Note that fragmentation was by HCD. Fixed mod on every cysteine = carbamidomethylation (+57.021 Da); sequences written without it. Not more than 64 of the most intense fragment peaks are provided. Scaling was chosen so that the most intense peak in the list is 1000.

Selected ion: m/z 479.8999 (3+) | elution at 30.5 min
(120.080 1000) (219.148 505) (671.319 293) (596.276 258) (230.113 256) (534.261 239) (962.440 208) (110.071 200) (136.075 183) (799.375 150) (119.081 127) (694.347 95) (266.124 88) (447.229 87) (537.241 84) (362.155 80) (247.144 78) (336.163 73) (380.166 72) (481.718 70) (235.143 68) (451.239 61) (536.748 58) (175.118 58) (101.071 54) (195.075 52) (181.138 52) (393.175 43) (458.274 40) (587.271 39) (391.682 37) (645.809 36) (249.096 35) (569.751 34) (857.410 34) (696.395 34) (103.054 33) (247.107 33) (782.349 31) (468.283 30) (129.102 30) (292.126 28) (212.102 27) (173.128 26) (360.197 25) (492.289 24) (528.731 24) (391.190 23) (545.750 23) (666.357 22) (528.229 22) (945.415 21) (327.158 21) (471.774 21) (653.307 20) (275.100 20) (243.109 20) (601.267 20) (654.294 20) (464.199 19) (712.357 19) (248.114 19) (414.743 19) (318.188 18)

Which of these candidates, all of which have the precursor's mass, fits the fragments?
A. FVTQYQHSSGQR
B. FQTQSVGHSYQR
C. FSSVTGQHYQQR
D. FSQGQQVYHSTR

A

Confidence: 0.99
Matched peaks:
- 175.118: y1
- 360.197: y3
- 447.229: y4
- 534.261: y5
- 671.319: y6
- 336.163: y6++
- 799.375: y7
- 962.440: y8
- 545.750: y9++
- 596.276: y10++
- 645.809: y11++
- 247.144: b2
- 653.307: y6-H2O
- 654.294: y6-NH3
- 327.158: y6-H2O++
- 782.349: y7-NH3
- 391.190: y7-H2O++
- 391.682: y7-NH3++
- 945.415: y8-NH3
- 536.748: y9-H2O++
- 537.241: y9-NH3++
- 587.271: y10-H2O++
- 219.148: a2
- 212.102: internal TQ-H2O
- 230.113: internal TQ
- 266.124: internal QH
- 292.126: internal QY
- 393.175: internal TQY
- 101.071: imm Q
- 110.071: imm H
- 120.080: imm F
- 136.075: imm Y